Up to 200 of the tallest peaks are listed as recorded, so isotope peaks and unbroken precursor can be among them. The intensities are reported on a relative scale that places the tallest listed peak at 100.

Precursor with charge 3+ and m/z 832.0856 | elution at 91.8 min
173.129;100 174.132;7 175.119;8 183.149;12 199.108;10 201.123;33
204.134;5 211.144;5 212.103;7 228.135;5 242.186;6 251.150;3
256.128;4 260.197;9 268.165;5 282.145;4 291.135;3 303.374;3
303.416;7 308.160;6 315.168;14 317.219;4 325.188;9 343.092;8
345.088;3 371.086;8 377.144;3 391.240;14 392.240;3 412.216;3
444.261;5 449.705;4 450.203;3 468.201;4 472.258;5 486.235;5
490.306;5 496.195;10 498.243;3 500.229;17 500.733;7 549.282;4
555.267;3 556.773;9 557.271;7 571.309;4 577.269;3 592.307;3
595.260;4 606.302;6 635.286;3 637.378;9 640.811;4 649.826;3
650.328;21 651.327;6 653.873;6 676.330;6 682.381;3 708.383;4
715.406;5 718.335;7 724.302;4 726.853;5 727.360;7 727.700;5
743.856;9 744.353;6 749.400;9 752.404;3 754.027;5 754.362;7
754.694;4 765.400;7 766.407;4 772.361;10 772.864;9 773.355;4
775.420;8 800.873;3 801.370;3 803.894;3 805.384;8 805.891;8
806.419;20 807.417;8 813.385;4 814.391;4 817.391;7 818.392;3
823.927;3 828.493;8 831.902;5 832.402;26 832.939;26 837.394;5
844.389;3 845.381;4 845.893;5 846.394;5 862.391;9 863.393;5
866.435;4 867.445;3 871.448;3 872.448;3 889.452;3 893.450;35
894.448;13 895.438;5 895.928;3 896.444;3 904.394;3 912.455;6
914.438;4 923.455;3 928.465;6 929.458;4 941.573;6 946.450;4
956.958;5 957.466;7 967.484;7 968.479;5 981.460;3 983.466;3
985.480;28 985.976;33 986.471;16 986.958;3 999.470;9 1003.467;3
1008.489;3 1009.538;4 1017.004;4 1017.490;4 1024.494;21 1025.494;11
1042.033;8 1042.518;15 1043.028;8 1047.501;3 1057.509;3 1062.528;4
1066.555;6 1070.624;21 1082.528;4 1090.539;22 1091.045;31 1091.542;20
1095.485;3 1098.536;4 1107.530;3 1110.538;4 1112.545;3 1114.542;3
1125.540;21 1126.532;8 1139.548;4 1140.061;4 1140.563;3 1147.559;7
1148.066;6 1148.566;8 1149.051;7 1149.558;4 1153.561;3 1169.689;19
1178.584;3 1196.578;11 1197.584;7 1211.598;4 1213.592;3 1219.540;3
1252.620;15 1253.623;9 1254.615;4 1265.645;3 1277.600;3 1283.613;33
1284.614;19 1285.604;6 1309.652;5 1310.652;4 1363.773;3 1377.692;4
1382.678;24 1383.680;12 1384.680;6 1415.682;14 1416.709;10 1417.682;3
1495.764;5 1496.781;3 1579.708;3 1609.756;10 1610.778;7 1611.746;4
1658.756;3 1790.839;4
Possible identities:
1. SINPLGGFVHYGEVTNDFVMLKG | 99%
PTMs: none; Calculated monoisotopic mass: 2493.2362 Da; Error: -0.5 ppm; Intensity explained: 32%; Cleavages seen: 13 of 22; Termini: one end was not made by the enzyme; Residues whose order the peaks leave open: S1-I2, F8-V9, H10-Y11, E13-V14, N16-M20, K22-G23
Ion assignments: 173.129 = a2 | 201.123 = b2 | 985.976 = y18 2+ M+1 | 1091.045 = y20 2+ M+1 | 985.480 = y18 2+ | 1090.539 = y20 2+ | 1024.494 = y9 | 1091.542 = y20 2+ M+2 | 986.471 = y18 2+ M+2 | 1252.620 = y11 | 315.168 = b3 | 1025.494 = y9 M+1 | 1609.756 = y14 | 325.188 = internal INP | 1253.623 = y11 M+1 | 1042.033 = y19 2+ | 1148.566 = y21 2+ M+2 | 805.384 = y14 2+ | 805.891 = y14 2+ M+1 | 727.360 = b14-NH3 2+ | 957.466 = y17 2+ M+1 | 174.132 = a2 M+1 | 1147.559 = y21 2+ | 928.465 = y16 2+ | 1148.066 = y21 2+ M+1 | 268.165 = internal PLG | 1309.652 = y12 | 228.135 = internal LGG | 204.134 = y2 | 726.853 = b14-H2O 2+ | 956.958 = y17 2+ | 1310.652 = y12 M+1 | 317.219 = y3 | 1254.615 = y11 M+2 | 377.144 = internal NDF | 412.216 = b4 | 923.455 = y8

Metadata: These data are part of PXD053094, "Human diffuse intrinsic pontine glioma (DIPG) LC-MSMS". Sample origin: Homo sapiens. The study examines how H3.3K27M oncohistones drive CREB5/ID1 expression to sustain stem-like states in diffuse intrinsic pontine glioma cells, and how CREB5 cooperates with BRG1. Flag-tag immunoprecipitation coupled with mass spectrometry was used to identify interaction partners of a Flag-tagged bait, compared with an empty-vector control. The sample: material: anti-Flag immunoprecipitate from whole-cell lysate; extract: Flag affinity pull-down, SDS-PAGE gel bands. The peptides result from digestion with trypsin. Tandem mass spectra were obtained on Q Exactive HF by means of HCD fragmentation.